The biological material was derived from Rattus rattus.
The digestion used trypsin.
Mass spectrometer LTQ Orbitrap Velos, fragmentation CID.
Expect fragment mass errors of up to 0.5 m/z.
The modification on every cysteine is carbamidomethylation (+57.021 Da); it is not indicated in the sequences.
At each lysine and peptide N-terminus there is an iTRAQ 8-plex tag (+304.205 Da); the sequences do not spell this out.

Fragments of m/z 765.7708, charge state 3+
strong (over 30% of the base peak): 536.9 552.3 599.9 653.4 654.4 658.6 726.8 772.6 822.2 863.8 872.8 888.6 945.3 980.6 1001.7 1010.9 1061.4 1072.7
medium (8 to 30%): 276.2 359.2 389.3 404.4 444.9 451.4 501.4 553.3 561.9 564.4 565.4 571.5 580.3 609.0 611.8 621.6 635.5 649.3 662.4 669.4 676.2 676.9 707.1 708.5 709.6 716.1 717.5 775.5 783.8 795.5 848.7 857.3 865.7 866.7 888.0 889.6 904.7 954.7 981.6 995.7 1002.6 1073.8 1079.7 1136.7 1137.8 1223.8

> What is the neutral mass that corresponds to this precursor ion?
2294.291 Da, found by subtracting 1.00728 from the m/z and multiplying the difference by 3.

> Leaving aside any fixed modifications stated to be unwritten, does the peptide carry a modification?
Nope.

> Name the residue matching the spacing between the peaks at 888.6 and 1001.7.
A gap of 113.1 fits leucine or isoleucine (L/I), residue mass 113.1.

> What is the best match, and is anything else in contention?
VQENLLASGVDLVTYITR, probable, 90%

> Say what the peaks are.
y2 = 276.2, y3 = 389.3, y4 = 552.3, y5 = 653.4, y7 = 865.7, y8 = 980.6, y9 = 1079.7, y10 = 1136.7, y11 = 1223.8, b1 = 404.4, b4 = 775.5, b5 = 888.6, b6 = 1001.7, b7 = 1072.7, b9 2+ = 609.0, b10 2+ = 658.6, b11 2+ = 716.1, b12 2+ = 772.6, b13 2+ = 822.2, b14 2+ = 872.8, b16 2+ = 1010.9, b17 2+ = 1061.4, b9-H2O 2+ = 599.9, b11-H2O 2+ = 707.1, b14-H2O 2+ = 863.8, b15-H2O 2+ = 945.3, y4 13C = 553.3, y5 13C = 654.4, y7 13C = 866.7, b5 13C = 889.6, y8 13C = 981.6, b6 13C = 1002.6, b7 13C = 1073.8, y10 13C = 1137.8